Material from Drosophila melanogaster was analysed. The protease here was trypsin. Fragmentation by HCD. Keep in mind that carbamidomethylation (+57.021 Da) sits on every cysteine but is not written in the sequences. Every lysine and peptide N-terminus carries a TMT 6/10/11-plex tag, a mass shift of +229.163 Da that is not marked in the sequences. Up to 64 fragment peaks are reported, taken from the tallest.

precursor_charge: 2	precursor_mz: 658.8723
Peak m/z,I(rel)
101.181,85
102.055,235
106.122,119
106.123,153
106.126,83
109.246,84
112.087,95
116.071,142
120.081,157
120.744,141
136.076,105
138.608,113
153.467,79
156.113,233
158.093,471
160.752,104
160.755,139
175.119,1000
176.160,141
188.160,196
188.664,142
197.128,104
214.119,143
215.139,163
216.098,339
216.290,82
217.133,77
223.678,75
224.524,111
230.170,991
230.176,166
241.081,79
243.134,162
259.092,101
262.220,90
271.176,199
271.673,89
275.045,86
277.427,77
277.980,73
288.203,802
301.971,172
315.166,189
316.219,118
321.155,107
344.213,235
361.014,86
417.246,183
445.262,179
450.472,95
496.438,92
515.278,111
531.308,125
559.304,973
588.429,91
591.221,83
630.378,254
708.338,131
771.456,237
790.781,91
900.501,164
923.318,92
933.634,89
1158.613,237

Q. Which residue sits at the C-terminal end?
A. R, that is, arginine.

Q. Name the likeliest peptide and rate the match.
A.
- NTNVLEEIR [99%]

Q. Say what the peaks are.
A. y1 +R 175.119, y2 +I 288.203, y3 +E 417.246, b1 +N 344.213, b2 +T 445.262, b3 +N 559.304, b5 +VL 771.456, b6 +E 900.501, y1-NH3 158.093, y2-NH3 271.176, a1 316.219, a3 531.308, internal TNV 315.166, imm. E 102.055, imm. R-NH3 112.087, tag ion 230.170

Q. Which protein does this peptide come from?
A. LD12377p (CG5253, Q9VCX7), residues 352 to 360.

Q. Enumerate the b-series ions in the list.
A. b1, b2, b3, b5 and b6.